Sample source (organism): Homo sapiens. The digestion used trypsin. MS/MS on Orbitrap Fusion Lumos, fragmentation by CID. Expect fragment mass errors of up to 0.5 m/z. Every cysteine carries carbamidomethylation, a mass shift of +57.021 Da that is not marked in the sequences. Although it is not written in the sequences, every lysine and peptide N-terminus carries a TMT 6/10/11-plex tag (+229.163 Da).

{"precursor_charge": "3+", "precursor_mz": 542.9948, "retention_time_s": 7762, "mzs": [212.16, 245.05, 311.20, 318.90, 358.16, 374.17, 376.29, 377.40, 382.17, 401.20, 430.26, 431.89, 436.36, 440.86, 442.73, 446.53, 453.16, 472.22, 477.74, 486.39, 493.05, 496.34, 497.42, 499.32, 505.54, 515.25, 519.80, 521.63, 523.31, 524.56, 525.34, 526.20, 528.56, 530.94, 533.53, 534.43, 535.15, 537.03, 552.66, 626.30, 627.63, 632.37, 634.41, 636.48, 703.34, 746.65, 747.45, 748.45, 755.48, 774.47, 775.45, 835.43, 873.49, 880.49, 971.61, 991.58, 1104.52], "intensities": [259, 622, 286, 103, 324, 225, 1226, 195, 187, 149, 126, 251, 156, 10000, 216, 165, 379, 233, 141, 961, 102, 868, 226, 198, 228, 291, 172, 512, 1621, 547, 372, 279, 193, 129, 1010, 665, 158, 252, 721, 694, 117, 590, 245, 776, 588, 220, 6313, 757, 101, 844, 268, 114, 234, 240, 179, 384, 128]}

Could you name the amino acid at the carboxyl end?
Residue: lysine (K).

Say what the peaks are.
376.29,y1
523.31,y2
636.48,y3
880.49,y5
440.86,y5 2+
358.16,b1
634.41,b3
747.45,b4
374.17,b4 2+
991.58,b6
496.34,b6 2+
377.40,y1 13C
748.45,b4 13C

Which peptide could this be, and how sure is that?
QLYLPM[+15.9949]LFK (99%)

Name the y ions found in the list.
y1, y2, y3 and y5.

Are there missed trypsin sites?
There are none.

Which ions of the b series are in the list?
b1, b3, b4 and b6.

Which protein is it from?
Exportin-1 (XPO1, O14980), residues 407 to 415.